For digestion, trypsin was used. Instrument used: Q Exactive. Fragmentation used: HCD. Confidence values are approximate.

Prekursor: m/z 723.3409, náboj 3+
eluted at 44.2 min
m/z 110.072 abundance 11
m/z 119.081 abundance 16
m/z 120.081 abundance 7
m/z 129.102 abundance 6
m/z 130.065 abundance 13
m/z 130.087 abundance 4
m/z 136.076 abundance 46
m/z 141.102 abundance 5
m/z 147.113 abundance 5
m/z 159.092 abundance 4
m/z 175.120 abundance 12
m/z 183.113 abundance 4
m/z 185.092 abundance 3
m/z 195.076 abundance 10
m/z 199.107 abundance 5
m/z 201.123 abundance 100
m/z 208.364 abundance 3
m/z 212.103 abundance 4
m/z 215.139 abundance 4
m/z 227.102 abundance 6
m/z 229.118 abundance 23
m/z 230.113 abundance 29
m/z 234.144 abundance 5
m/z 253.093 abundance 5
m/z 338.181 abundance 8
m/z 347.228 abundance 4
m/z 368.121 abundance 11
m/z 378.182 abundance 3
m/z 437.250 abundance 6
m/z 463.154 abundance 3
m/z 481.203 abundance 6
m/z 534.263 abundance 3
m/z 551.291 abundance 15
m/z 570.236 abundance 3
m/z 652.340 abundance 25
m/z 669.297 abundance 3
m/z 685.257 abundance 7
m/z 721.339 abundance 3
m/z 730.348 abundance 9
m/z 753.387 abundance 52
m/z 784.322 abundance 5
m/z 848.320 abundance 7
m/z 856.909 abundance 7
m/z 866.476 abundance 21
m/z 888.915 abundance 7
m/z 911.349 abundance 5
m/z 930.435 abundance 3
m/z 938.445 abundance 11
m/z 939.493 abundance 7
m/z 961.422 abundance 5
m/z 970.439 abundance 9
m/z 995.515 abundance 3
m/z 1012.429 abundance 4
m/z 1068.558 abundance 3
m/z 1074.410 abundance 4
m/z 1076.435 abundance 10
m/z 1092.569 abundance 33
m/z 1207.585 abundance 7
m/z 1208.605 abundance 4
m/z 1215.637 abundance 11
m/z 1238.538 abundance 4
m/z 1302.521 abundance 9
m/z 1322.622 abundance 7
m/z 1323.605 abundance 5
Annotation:
mz,ion
175.120,y_1 +R
338.181,y_2 +Y
437.250,y_3 +V
551.291,y_4 +N
652.340,y_5 +T
753.387,y_6 +T
866.476,y_7 +I
995.515,y_8 +E
1092.569,y_9 +P
1207.585,y_10 +D
1322.622,y_11 +D
730.348,y_12^2 +H
888.915,y_15^2 +GM[Oxidation]L
970.439,y_16^2 +Y
229.118,b_2 +DL
961.422,b_8
481.203,b_8^2
1076.435,b_9 +D
1302.521,b_11 +PE
534.263,y_4-NH3
721.339,y_12-H2O^2
856.909,y_15-CH4SO^2
938.445,y_16-CH4SO^2
1012.429,b_9-CH4SO
1238.538,b_11-CH4SO
201.123,a_2
199.107,int. PE-CO
215.139,int. IT
227.102,int. PE
253.093,int. HD
368.121,int. HDD
110.072,imm. H
136.076,imm. Y
Peptide candidates:
  DLYGM[Oxidation]LHDDPEITTNVYR [firm]
Formula: C94H142N24O33S
Calculated monoisotopic mass: 2166.9892 Da
Error: +5.4 ppm
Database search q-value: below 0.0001